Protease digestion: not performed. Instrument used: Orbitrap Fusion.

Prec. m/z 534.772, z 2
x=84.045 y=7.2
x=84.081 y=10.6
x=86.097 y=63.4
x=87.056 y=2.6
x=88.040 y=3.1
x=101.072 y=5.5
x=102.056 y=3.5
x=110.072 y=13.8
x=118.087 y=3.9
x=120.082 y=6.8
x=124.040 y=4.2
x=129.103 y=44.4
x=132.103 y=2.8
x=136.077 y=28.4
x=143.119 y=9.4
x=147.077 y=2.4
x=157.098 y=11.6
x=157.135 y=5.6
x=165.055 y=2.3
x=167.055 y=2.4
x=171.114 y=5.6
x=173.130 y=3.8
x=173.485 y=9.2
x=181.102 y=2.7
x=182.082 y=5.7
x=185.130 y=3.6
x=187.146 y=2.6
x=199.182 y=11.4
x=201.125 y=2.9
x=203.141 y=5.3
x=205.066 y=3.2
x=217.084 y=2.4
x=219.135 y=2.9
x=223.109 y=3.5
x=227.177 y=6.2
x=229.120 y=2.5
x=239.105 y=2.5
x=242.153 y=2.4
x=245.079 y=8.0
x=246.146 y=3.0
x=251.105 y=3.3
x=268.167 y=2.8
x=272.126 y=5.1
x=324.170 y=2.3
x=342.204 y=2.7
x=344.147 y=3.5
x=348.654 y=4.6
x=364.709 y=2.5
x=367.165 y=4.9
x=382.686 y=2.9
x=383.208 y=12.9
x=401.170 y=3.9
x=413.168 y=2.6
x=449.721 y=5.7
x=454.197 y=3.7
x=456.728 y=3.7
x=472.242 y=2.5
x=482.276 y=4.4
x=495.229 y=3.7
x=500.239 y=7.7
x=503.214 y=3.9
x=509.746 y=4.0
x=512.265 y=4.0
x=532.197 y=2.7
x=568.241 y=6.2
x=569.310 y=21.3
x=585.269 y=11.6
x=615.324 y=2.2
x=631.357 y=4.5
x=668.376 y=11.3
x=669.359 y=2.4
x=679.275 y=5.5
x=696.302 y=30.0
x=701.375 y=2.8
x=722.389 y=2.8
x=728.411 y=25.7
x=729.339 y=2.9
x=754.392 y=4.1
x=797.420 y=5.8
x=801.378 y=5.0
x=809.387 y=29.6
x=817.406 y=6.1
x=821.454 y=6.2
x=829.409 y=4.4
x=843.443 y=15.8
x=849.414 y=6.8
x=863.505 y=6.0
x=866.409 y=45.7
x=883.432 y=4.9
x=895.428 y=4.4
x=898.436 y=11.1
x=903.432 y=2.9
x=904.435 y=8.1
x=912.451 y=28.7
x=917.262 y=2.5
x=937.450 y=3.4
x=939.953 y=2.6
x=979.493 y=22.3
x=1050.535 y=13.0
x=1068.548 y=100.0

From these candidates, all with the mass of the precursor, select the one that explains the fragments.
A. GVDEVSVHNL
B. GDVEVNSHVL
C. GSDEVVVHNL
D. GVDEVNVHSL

GVDEVSVHNL, candidate A. Per candidate, the matched b and y ions number 14 for A, 8 for B, 5 for C and 12 for D.

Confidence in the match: 99%
Fragment matches: y1 = 132.103; y2 = 246.146; y3 = 383.208; y4 = 482.276; y5 = 569.310; y6 = 668.376; y7 = 797.420; y8 = 912.451; y8^2 = 456.728; b2 = 157.098; b3 = 272.126; b4 = 401.170; b5 = 500.239; b9 = 937.450; y2-NH3 = 229.120; y8-NH3 = 895.428; a2 = 129.103; a5 = 472.242; internal-SVH = 324.170; internal-VDE = 344.147; E-H2O immonium = 84.045; L/I immonium = 86.097; N immonium = 87.056; D immonium = 88.040; E immonium = 102.056; H immonium = 110.072